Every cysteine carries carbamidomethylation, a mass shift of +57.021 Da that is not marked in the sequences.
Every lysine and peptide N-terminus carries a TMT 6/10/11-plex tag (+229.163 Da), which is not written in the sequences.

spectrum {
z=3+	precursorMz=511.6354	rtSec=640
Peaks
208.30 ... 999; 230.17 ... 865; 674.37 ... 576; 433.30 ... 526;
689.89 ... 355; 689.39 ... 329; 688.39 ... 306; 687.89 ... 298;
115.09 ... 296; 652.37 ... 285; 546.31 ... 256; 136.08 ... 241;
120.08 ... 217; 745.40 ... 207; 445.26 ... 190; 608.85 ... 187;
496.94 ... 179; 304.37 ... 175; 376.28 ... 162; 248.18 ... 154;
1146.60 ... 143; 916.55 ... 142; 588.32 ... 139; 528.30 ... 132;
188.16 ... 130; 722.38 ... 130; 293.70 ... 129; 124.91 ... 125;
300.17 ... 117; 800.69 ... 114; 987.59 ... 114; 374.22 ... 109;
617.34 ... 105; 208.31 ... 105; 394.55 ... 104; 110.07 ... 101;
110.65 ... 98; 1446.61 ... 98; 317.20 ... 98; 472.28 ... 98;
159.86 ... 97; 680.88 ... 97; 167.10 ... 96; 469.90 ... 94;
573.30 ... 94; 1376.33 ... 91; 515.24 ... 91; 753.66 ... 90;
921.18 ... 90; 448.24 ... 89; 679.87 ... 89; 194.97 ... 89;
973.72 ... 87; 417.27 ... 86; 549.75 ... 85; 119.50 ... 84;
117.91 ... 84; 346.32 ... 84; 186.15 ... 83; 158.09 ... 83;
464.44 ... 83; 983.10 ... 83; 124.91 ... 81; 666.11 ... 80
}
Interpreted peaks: y1 = 376.28; y2 = 433.30; y8 = 916.55; y9 = 987.59; y12^2 = 608.85; b1 = 317.20; b2 = 374.22; b3 = 445.26; b4 = 546.31; b5 = 617.34; b6 = 674.37; b7 = 745.40; y3-NH3^2 = 293.70; b4-H2O = 528.30; a3 = 417.27; cleaved tag = 230.17
Hits: {"SGATAGAAGGR[+14.0157]GK": "very likely, 85%"}
Monoisotopic mass: 1531.8836 Da; Source protein: T-complex protein 1 subunit delta (CCT4, P50991); Location: 9-21; Neutral mass: 1531.884 Da

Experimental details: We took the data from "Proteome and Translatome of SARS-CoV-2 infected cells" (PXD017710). The specimen is from Homo sapiens. Sample conditions: run type: fraction series; material: cells; fraction: 6. Protease used: trypsin. Acquisition details: instrument Q Exactive HF, fragmentation HCD.